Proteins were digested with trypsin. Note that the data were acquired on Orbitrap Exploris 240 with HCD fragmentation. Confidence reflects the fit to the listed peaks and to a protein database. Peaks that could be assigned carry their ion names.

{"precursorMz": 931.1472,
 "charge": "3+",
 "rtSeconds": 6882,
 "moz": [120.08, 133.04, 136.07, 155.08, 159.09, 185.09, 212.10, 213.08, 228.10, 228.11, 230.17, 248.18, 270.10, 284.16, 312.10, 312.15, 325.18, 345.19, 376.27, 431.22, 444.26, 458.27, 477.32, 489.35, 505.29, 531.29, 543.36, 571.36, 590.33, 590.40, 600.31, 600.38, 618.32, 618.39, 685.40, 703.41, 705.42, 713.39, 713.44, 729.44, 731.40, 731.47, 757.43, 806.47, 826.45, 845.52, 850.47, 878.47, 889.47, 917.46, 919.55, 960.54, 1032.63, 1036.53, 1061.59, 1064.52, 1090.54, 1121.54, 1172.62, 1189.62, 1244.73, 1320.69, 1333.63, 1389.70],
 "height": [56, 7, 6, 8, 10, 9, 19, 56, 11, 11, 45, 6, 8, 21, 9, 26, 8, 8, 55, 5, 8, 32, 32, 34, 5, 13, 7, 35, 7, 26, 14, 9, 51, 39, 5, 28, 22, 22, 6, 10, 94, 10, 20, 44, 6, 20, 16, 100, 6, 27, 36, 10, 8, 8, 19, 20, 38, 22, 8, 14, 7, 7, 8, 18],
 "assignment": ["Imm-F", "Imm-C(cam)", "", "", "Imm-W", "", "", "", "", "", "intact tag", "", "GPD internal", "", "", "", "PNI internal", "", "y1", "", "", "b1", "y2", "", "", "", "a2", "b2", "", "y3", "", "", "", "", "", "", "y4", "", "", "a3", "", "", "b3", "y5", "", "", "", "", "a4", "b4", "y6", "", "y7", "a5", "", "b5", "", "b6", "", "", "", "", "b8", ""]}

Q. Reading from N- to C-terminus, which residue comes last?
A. K, lysine.

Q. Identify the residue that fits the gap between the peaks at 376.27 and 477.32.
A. The gap amounts to 101.05; the matching residue is threonine (T) at residue mass 101.05.

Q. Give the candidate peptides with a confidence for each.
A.
1. (+229.16)-K(+100.02)IWC(+57.02)FGPDGTGPNILTDITK(+229.16) | 90%

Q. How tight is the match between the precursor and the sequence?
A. Theory gives m/z 931.1629; the error is then -16.8 ppm.

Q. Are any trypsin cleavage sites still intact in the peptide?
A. No missed sites.